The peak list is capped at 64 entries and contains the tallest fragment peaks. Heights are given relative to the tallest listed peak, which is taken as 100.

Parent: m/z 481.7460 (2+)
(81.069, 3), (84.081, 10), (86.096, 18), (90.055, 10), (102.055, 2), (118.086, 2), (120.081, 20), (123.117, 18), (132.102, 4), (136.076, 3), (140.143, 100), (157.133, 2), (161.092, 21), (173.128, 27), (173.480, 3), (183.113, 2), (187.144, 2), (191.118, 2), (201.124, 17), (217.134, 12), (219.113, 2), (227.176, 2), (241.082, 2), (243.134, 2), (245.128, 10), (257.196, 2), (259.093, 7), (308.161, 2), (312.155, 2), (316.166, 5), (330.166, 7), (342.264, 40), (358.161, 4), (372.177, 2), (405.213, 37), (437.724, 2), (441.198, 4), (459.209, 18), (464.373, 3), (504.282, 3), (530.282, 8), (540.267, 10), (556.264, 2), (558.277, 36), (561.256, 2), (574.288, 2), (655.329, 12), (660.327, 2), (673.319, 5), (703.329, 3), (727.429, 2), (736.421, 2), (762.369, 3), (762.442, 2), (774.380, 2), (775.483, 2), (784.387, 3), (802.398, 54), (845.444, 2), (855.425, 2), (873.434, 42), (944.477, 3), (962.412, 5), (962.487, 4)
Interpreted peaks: 86.10 (imm(L/I)), 90.06 (y_1+), 102.06 (imm(E)), 120.08 (imm(F)), 161.09 (y_2+), 173.13 (a_2+), 183.11 (b_2-H2O+), 191.12 (int FA-CO), 201.12 (b_2+), 217.13 (int PF-CO), 219.11 (int FA), 241.08 (int EE-H2O), 243.13 (int LE), 245.13 (int PF), 259.09 (int EE), 308.16 (y_3+), 312.16 (b_3-H2O+), 316.17 (int PFA), 330.17 (b_3+), 358.16 (int EEV), 372.18 (int LEE), 405.21 (y_4+), 441.20 (b_4-H2O+), 459.21 (b_4+), 504.28 (y_5+), 530.28 (a_5+), 540.27 (b_5-H2O+), 558.28 (b_5+), 655.33 (b_6+), 762.37 (y_7+), 784.39 (b_7-H2O+), 802.40 (b_7+), 845.44 (a_8+), 855.43 (b_8-H2O+), 873.43 (b_8+), 962.49 (parent+)
Potential peptides:
* SLEEVPFAA 0.99
Monoisotopic mass: 961.4757 Da; Matched intensity: 65%; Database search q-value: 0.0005; Source protein: Atypical kinase COQ8B, mitochondrial (COQ8B, Q96D53); Precursor neutral mass: 961.477 Da; Order not fixed by the main ion series: S1-L2

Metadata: The biological material was derived from Homo sapiens. Experimental condition: run type: fraction series; strain: SK-N-MC expressing HLA-A*02:01; material: cells; health: Ewing sarcoma; treatment: untreated; extract: HLA class I peptides (bb7.2 immunoprecipitation); fraction: 2. The peptides went into the measurement without being digested by a protease. The mass spectrometer used for acquisition was Orbitrap Fusion.